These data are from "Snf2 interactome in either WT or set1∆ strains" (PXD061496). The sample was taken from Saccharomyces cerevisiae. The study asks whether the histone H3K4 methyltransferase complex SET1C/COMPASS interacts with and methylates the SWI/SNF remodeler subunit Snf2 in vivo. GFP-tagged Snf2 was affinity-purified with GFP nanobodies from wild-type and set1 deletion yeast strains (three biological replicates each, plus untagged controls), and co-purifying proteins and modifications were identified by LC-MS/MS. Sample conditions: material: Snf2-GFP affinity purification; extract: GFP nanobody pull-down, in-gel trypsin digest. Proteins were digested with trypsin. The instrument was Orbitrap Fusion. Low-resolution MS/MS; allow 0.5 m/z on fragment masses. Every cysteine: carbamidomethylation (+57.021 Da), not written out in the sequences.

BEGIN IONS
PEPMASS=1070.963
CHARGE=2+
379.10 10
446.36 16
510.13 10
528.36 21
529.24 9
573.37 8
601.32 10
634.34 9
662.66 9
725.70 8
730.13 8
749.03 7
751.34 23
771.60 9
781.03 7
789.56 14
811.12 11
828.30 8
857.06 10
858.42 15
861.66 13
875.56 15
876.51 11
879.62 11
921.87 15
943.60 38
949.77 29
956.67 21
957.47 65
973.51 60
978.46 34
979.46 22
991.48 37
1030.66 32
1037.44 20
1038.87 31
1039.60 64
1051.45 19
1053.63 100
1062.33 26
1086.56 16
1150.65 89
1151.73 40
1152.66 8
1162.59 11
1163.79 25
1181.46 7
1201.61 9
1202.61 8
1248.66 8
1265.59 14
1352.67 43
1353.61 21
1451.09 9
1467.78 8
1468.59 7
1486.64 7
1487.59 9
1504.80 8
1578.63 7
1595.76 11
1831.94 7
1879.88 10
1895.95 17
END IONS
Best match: EDSTIQDSN[+0.9840]GDVKNM[+15.9949]EDVK [confident]
Mods: deamidation on N9 and oxidation on M15
Elemental formula: C84H137N23O40S
Explained intensity: 44%
Bonds covered: 10 of 18
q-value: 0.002
Protein: SWI/SNF complex subunit SWI3 (SWI3, P32591)
Protein's organism: Saccharomyces cerevisiae
Measured neutral mass: 2139.911 Da
Residues the ladder does not order: E1-I5, G10-D11, M15-D17, V18-K19
Ion assignments:
528.36	b5-H2O
529.24	b5-H2O isotope
751.34	y6
789.56	b7 or y14-H2O 2+
858.42	b8-H2O
879.62	y7
973.51	b9-H2O
978.46	y8
979.46	y8 isotope
991.48	b9
1062.33	prec-H2O 2+
1150.65	y10
1151.73	y10 isotope
1248.66	y11-NH3
1265.59	y11
1352.67	y12
1353.61	y12 isotope
1467.78	y13
1468.59	y13 isotope
1486.64	b14-H2O
1487.59	b14-NH3
1504.80	b14
1578.63	y14-NH3
1595.76	y14
1879.88	y17-NH3
1895.95	b17